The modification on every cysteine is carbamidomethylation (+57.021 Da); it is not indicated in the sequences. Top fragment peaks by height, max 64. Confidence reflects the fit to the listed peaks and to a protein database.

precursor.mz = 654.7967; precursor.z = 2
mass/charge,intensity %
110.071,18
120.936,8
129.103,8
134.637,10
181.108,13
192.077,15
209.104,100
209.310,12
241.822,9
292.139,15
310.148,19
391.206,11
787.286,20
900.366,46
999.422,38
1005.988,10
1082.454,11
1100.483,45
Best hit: AHNDHPNNFSR, 0.60
Measured neutral mass: 1307.579 Da
Ions assigned:
mz,ion
1100.483,y9
209.104,b2
900.366,b8
391.206,y3-H2O
310.148,y5-H2O 2+
181.108,a2
110.071,H immonium

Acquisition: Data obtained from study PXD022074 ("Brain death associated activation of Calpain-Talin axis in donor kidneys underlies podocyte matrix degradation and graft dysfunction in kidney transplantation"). Origin (species): Homo sapiens. Conditions of this sample: run type: fraction series; material: kidney cortex biopsy, pooled; fraction: gel slice 20. Protein digestion was performed with trypsin. MS instrument: Q Exactive HF.